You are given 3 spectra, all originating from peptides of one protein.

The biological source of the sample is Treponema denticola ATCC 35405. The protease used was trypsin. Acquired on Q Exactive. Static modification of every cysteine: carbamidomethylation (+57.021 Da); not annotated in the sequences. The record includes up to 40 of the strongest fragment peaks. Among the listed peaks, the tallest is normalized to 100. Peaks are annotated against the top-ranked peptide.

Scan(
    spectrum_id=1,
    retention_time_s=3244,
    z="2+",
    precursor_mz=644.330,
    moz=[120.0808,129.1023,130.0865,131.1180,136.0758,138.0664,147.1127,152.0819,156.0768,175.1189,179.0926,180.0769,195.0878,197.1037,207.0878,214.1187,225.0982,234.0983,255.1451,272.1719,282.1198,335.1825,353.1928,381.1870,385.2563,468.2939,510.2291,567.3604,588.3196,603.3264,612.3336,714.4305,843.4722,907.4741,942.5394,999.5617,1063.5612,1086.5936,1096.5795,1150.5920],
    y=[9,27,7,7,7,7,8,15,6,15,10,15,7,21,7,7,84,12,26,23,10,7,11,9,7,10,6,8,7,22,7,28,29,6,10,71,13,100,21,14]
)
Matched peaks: imm(F) 120.0808 | y1 175.1189 | a2 197.1037 | b2-H2O 207.0878 | b2 225.0982 | y2-NH3 255.1451 | y2 272.1719 | b3 282.1198 | a4 353.1928 | b4 381.1870 | y3 385.2563 | y4-CH4SO 468.2939 | b5 510.2291 | y5-CH4SO 567.3604 | p-CH4SO^2 612.3336 | y6-CH4SO 714.4305 | y7-CH4SO 843.4722 | y7 907.4741 | y8-CH4SO 942.5394 | y9-CH4SO 999.5617 | y9 1063.5612 | y10-CH4SO 1086.5936 | y10 1150.5920
Rank 1: HSGVEFVM[+15.9949]IPR (0.99)

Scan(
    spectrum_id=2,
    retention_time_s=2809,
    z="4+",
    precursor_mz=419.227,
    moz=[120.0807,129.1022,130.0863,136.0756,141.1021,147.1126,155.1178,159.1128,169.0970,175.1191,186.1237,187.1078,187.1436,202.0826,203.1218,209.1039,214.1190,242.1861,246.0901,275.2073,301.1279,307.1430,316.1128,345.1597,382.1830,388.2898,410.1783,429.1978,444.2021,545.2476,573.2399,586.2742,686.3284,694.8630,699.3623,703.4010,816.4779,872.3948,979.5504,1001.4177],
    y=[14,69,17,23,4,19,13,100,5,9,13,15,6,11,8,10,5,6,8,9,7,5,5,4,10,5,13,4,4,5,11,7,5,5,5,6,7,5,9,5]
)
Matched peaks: y1-H2O 129.1022 | y1-NH3 130.0863 | imm(Y) 136.0756 | y1 147.1126 | a2 159.1128 | b2-H2O 169.0970 | b2 187.1078 | int(SN) 202.0826 | int(AH) 209.1039 | int(LK) 242.1861 | y2 275.2073 | int(HY) 301.1279 | int(ADE) 316.1128 | y3 388.2898 | int(SNAH) 410.1783 | int(LADE) 429.1978 | y12^2 694.8630 | y6 703.4010 | y7 816.4779 | y8 979.5504
Rank 1: VSVSNAHYLADELKK (0.99)

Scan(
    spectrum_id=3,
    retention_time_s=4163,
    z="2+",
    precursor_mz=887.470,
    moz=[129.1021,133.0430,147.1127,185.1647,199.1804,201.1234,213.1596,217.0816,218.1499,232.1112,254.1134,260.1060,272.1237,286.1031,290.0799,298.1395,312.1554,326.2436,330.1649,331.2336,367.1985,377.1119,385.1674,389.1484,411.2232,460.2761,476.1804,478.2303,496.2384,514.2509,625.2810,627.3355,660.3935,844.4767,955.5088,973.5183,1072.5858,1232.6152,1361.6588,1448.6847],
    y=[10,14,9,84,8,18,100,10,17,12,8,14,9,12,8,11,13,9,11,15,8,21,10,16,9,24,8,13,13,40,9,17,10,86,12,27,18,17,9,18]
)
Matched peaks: y1-H2O 129.1021 | imm(C(cam)) 133.0430 | y1 147.1127 | a2 185.1647 | y2-NH3 201.1234 | b2 213.1596 | int(SE) 217.0816 | y2 218.1499 | int(CV-CO) 232.1112 | int(PSS-H2O) 254.1134 | int(CV) 260.1060 | int(PSS) 272.1237 | int(EC) 290.0799 | int(ISE-H2O) 312.1554 | b3 326.2436 | int(ISE) 330.1649 | y3 331.2336 | int(SEC) 377.1119 | int(ECV) 389.1484 | y4 460.2761 | int(SECV) 476.1804 | int(PSSIE) 514.2509 | int(PSSIEI) 627.3355 | y6 660.3935 | y8 844.4767 | y9-H2O 955.5088 | y9 973.5183 | y10 1072.5858 | y11 1232.6152 | y12 1361.6588 | y13 1448.6847
Rank 1: VLISECVEPSSIEIAK (0.99)

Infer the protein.
Glycine cleavage system P protein, subunit 1 (gcvP1, Q73M84).

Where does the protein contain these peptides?
VLISECVEPSSIEIAK (151-166), HSGVEFVMIPR (171-181), VSVSNAHYLADELKK (350-364).

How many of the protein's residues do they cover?
Sequence coverage is 10% (42 of 434 residues).